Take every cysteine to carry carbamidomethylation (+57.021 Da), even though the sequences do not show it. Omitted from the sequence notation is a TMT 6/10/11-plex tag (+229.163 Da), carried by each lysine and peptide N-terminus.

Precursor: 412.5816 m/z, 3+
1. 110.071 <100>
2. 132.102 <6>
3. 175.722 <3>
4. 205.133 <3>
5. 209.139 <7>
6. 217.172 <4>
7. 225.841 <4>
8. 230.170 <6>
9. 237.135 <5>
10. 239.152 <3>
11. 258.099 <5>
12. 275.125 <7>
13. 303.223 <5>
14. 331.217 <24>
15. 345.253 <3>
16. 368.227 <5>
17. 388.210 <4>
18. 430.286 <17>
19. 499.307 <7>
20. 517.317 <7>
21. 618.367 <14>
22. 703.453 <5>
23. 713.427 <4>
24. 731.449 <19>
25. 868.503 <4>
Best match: TVSTLHHVL - 99%
Mods: only the fixed ones
Elemental formula: C53[13C]4H95N14[15N]O15
Monoisotopic mass: 1234.7237 Da
Mass error: -0.6 ppm
Share of listed intensity explained: 91%
Backbone bonds with an ion: 7 of 8
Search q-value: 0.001
Source protein: Pyridoxal kinase (PDXK, O00764)
Residues: 259-267
Protein's organism: Homo sapiens
Observed mass: 1234.723 Da
Termini: one end was not made by the enzyme
Residues the ladder does not order: H7-V8
Fragment assignments:
immonium H: 110.071
y1: 132.102
internal HV-CO: 209.139
whole tag: 230.170
internal HV: 237.135
internal HH: 275.125
a1: 303.223
b1: 331.217
y3: 368.227
internal LHH: 388.210
b2: 430.286
b3-H2O: 499.307
b3: 517.317
b4: 618.367
a5: 703.453
b5-H2O: 713.427
b5: 731.449
b6: 868.503

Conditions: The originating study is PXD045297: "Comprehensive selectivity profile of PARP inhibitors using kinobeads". The origin of the sample is Homo sapiens. Experimental condition: material: lysate mix of HEK293, K-562, HepG2 cells and placenta; method: kinobeads pull-down, TMT labelled. Proteins were cut into peptides with trypsin.